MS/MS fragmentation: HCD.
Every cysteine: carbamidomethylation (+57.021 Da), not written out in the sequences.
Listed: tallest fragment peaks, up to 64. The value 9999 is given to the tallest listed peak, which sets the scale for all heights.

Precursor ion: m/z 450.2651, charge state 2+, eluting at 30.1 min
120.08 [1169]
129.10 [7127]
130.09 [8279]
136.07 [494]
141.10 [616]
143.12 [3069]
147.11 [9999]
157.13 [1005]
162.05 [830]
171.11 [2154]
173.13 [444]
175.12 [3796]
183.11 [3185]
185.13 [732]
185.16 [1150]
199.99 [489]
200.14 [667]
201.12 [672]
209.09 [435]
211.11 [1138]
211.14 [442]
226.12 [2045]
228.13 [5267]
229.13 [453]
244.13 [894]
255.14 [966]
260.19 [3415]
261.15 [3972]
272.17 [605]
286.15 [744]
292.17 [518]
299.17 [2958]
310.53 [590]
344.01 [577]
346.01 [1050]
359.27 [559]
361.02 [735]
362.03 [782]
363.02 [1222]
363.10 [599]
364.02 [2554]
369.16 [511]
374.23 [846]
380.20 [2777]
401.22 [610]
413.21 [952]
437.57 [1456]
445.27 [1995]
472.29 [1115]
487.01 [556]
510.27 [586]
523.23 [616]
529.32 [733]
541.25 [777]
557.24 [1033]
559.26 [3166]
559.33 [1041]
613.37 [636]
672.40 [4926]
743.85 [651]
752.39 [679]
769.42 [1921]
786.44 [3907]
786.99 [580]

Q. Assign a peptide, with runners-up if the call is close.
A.
#1 INLNAINK - very high, 99%

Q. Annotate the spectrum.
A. {"y1": 147.11, "y1-NH3": 130.09, "y1-H2O": 129.10, "b2": 228.13, "y6": 672.40, "y2": 261.15, "y7": 786.44, "LNA internal": 299.17, "y4": 445.27, "y7-NH3": 769.42, "b2-NH3": 211.11, "AI-CO internal": 157.13, "y2-NH3": 244.13, "y3": 374.23, "AI internal": 185.13, "a2": 200.14}